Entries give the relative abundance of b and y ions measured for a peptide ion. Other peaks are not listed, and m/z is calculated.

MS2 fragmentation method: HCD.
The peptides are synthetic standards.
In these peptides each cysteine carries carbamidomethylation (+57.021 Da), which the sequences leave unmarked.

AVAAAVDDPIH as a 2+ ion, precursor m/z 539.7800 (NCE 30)
156.077	35	y1
171.113	100	b2
242.150	87	b3
313.187	35	b4
348.172	5	y6 2+
366.214	63	y3
384.224	21	b5
481.241	24	y4
483.293	6	b6
596.267	61	y5
695.336	69	y6
766.373	83	y7
837.410	50	y8
908.447	93	y9

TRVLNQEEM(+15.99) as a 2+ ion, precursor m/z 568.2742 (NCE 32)
166.053	100	y1
258.156	10	b2
292.679	3	b5 2+
295.096	11	y2
356.709	4	b6 2+
357.224	9	b3
421.230	2	b7 2+
424.138	2	y3
470.309	34	b4
552.197	2	y4
584.352	33	b5
666.240	2	y5
712.410	32	b6
841.453	57	b7
970.495	60	b8

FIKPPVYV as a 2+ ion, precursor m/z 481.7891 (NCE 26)
118.086	30	y1
261.160	18	b2
281.150	79	y2
292.184	12	b5 2+
341.718	5	b6 2+
389.255	4	b3
477.271	4	y4
486.307	5	b4
574.324	30	y5
583.360	3	b5
682.429	100	b6
702.419	95	y6
815.503	11	y7
845.492	39	b7

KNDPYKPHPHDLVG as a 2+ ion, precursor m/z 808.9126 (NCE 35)
175.108	6	y2
243.145	9	b2
358.172	100	b3
540.278	13	y5
607.807	12	b10 2+
618.288	15	b5
630.330	11	y11 2+
637.330	58	y6
665.320	47	b11 2+
721.862	44	b12 2+
744.865	8	y13 2+
746.383	34	b6
771.397	28	b13 2+
774.389	7	y7
871.442	55	y8
980.495	45	b8
999.537	10	y9
1162.600	6	y10
1259.653	56	y11
1488.723	5	y13

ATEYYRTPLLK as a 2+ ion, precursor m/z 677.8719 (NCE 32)
147.113	77	y1
173.092	25	b2
260.197	55	y2
302.135	15	b3
373.281	3	y3
392.685	1	b6 2+
443.209	6	b7 2+
445.777	2	y7 2+
465.198	5	b4
470.334	16	y4
491.735	9	b8 2+
527.308	15	y8 2+
548.277	5	b9 2+
571.381	6	y5
591.830	19	y9 2+
604.819	1	b10 2+
628.261	2	b5
642.353	27	y10 2+
727.482	15	y6
784.362	17	b6
885.410	24	b7
890.546	35	y7
982.463	2	b8
1053.609	37	y8
1095.547	100	b9
1182.652	33	y9
1208.631	60	b10
1283.699	4	y10